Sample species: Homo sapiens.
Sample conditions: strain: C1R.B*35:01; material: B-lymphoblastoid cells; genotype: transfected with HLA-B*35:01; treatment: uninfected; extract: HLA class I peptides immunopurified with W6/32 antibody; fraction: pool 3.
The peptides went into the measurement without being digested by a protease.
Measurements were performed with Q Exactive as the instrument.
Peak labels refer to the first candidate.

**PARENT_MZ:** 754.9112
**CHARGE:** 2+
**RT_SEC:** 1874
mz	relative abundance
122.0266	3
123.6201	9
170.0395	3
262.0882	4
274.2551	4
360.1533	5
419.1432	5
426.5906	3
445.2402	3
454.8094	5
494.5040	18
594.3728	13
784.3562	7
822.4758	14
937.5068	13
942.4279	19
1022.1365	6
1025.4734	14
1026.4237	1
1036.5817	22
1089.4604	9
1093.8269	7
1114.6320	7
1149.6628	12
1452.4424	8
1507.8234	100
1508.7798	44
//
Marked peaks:
360.15,b4
594.37,y4
822.48,y6
937.51,y7
1036.58,y8
1149.66,y9
Leading candidate: SGSQIVDIDKRKY (probable)
Mods: none | Molecular formula: C65H109N19O22 | Bonds covered: 5 of 12 | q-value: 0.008 | Protein match: Gamma-aminobutyric acid receptor-associated protein-like 2 (GABARAPL2, P60520) | Residues: 37-49 | Taxon: Homo sapiens | Measured neutral mass: 1507.808 Da | Order taken from the database: S1-Q4, I8-D9, K10-Y13